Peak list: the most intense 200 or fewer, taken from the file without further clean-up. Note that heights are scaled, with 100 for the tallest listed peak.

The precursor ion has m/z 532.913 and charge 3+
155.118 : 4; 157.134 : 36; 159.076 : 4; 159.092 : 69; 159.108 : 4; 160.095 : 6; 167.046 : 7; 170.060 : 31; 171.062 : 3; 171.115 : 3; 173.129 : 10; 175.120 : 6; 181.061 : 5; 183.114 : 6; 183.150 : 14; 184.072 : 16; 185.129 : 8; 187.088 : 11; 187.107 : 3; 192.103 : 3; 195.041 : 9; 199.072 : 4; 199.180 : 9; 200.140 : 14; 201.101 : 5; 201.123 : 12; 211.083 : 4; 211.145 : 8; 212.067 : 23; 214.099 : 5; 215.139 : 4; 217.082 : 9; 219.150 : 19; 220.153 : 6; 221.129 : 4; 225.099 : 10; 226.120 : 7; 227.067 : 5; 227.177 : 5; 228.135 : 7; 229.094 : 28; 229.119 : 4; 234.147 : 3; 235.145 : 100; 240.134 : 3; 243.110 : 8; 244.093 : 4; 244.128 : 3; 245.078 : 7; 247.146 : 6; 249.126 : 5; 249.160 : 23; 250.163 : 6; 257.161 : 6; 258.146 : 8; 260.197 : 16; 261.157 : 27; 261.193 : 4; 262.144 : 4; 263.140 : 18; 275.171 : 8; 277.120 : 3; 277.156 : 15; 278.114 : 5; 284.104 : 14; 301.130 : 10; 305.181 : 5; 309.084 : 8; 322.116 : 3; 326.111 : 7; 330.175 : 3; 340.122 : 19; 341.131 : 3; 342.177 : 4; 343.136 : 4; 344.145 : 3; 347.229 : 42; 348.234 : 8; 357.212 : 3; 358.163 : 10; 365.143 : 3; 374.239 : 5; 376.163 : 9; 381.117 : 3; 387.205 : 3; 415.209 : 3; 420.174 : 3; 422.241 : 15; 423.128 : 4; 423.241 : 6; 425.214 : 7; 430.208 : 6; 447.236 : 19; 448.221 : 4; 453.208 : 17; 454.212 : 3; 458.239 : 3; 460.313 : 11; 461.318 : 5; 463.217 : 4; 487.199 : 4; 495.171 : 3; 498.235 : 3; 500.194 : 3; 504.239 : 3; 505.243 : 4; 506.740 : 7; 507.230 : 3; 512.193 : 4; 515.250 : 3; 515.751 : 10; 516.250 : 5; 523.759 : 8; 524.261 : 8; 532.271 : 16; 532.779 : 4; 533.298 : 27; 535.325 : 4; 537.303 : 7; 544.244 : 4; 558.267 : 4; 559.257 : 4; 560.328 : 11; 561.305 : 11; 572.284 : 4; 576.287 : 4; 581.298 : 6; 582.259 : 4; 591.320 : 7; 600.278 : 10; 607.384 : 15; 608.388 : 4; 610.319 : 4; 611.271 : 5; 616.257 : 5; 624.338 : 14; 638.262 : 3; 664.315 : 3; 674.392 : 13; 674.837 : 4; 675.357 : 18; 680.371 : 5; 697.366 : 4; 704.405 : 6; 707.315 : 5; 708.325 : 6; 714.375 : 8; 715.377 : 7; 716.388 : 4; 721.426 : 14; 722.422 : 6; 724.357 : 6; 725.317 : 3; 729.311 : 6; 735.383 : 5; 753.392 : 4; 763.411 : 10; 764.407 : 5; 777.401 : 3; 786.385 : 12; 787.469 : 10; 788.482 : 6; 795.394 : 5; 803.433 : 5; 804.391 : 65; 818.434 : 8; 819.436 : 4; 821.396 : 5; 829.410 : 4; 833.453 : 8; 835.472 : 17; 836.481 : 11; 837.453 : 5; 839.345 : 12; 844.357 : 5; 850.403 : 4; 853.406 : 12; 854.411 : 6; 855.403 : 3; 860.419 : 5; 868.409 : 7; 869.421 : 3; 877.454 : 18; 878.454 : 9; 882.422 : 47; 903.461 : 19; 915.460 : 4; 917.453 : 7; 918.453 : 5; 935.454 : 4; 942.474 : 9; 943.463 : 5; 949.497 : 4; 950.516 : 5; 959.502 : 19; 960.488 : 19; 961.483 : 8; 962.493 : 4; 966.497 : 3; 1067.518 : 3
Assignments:
b2: 225.099
y2: 260.197
b3-H2O: 322.116
b3: 340.122
y3-NH3: 357.212
y3: 374.239
a4: 425.214
b4: 453.208
b4 13C: 454.212
b8^2: 487.199
y4: 537.303
a5: 572.284
b5-H2O: 582.259
b5: 600.278
y5: 624.338
b6: 729.311
y6: 753.392
b7: 844.357
y7-H2O: 850.403
y7: 868.409
Candidates, best first:
1) SHDIFEDESYNIK [90%]
Modified residues: none
Theoretical neutral mass: 1595.7104 Da
Explained intensity: 8%
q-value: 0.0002
Residues the ladder does not order: S1-H2, I12-K13
Apparently also in the isolation window: NNNNFISLK (2+, m/z 532.28): b2 229.094, b3 343.136, y3 347.229, y4 460.313, y5 607.384, y6 721.426, y7 835.472, b8 917.453

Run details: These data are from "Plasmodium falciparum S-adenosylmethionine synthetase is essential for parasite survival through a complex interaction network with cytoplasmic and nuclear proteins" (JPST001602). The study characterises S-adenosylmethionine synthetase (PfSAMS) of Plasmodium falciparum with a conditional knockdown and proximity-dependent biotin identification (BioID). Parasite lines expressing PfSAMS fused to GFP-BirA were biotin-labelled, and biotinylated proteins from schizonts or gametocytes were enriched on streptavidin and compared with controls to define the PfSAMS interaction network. Experimental condition: organism: Plasmodium falciparum; strain: NF54; extract: streptavidin pull-down of biotinylated proteins; method: nanoLC-MS/MS Orbitrap Exploris 480 DDA positive mode. The protein sample was treated with trypsin for digestion. Acquired with HCD fragmentation.